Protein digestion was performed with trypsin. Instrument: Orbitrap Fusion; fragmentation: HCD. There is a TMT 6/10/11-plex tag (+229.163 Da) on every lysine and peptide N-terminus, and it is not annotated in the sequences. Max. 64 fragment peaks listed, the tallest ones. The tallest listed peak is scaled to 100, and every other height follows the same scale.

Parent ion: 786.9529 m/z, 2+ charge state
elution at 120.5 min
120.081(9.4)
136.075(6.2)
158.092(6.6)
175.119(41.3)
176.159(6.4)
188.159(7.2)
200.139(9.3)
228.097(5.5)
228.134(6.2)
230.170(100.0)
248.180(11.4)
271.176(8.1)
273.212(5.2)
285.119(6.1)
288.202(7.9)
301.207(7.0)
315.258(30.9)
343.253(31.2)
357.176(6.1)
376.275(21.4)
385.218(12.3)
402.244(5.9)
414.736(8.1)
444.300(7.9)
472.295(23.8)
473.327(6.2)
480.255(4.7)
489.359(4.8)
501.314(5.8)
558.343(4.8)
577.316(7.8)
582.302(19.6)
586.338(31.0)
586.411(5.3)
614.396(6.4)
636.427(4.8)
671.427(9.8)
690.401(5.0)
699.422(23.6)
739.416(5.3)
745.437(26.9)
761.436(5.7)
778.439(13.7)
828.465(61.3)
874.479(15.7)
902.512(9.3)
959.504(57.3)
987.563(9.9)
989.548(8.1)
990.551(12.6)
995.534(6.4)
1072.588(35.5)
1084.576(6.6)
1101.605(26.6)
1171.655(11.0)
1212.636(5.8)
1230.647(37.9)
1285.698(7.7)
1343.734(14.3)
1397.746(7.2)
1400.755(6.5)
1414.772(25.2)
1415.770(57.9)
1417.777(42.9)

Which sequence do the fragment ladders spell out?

The precursor has m/z 786.9529 and charge 2+, which gives a neutral mass of 1571.891 Da.

From the C-terminus, the y series, with water plus one proton (19.018) as its origin:
y1 175.119: +156.101 = R
y2 288.202: +113.083 = L/I
y3 402.244: +114.042 = N
y4 501.314: +99.070 = V
y5 614.396: +113.082 = L/I
y6 745.437: +131.041 = M
y7 874.479: +129.042 = E
y8 987.563: +113.084 = L/I
y9 1101.605: +114.042 = N
y10 1230.647: +129.042 = E
The last y ion falls 342.25 short of MH+, which corresponds to L/I with the terminal +229.16

b series, N-terminal end first, starting from the mass of a proton (1.007):
b1 343.253: +342.246 = L/I with the terminal +229.16
b2 472.295: +129.042 = E
b3 586.338: +114.043 = N
b4 699.422: +113.084 = L/I
b5 828.465: +129.043 = E
b6 959.504: +131.039 = M
b7 1072.588: +113.084 = L/I
b8 1171.655: +99.067 = V
b9 1285.698: +114.043 = N
Step from the last b ion to MH+ less water: 269.19 = possibly L/I + R (order not shown)

We match the spectrum to IENIEMLVNLR, calculated mass 1571.891 Da. The mass differences alone cannot distinguish L from I.

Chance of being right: 99%
Fragment matches:
ion	m/z
y1-NH3	158.092
y1	175.119
int. NI-CO	200.139
int. NI	228.134
tag ion	230.170
y2-NH3	271.176
y2	288.202
a1	315.258
b1	343.253
int. ENI	357.176
y3-NH3	385.218
y3	402.244
a2	444.300
b2	472.295
y4	501.314
a3	558.343
b3	586.338
y5	614.396
a4	671.427
b4	699.422
y6	745.437
precursor-NH3++	778.439
b5	828.465
y7	874.479
b6	959.504
y8	987.563
b7	1072.588
y9-NH3	1084.576
y9	1101.605
b8	1171.655
y10-H2O	1212.636
y10	1230.647
b9	1285.698